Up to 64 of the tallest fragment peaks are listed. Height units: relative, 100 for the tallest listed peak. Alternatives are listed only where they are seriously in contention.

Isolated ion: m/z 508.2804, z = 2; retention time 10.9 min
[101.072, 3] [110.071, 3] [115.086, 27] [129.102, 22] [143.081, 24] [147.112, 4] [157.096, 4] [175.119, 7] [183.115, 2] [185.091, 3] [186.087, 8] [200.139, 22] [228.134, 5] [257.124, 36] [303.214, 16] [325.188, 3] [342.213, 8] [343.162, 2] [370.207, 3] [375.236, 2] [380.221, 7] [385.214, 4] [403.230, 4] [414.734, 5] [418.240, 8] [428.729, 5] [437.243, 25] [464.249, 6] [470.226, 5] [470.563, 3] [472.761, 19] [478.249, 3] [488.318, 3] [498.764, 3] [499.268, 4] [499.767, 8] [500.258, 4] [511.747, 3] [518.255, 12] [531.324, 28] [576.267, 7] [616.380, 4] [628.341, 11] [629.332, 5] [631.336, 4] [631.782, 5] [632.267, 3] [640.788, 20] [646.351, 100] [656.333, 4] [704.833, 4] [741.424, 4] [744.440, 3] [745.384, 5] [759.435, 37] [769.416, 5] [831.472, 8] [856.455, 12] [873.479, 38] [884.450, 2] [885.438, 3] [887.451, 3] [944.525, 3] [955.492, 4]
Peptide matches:
  AANIDLDRK (firm, 99%)
Elemental formula: C42H74N14O15 | Calculated monoisotopic mass: 1014.5458 Da | Share of listed intensity explained: 74% | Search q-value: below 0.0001 | Measured neutral mass: 1014.546 Da | Order not fixed by the main ion series: none
Interpreted peaks: 646.35 (y5), 873.48 (y7), 759.44 (y6), 257.12 (b3), 531.32 (y4), 115.09 (a2), 437.24 (y7(2+)), 143.08 (b2), 129.10 (y1-18), 200.14 (NI-28 internal), 472.76 (y8(2+)), 303.21 (y2), 856.46 (y7-17), 628.34 (y5-18), 342.21 (a4), 186.09 (AN internal), 418.24 (y3), 499.77 (p-17(2+)), 380.22 (y6(2+)), 464.25 (y8-17(2+)), 428.73 (y7-17(2+)), 228.13 (NI internal), 147.11 (y1), 741.42 (y6-18), 370.21 (b4), 343.16 (NID internal)

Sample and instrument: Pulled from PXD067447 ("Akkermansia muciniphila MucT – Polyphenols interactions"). Taxon: Akkermansia muciniphila ATCC BAA-835. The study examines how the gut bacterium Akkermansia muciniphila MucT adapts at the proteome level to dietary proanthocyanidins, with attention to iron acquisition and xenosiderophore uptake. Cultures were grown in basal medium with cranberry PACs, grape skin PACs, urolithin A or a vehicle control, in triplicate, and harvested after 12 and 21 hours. Cleaved with trypsin. Fragmentation by HCD; spectra measured on Orbitrap Exploris 480.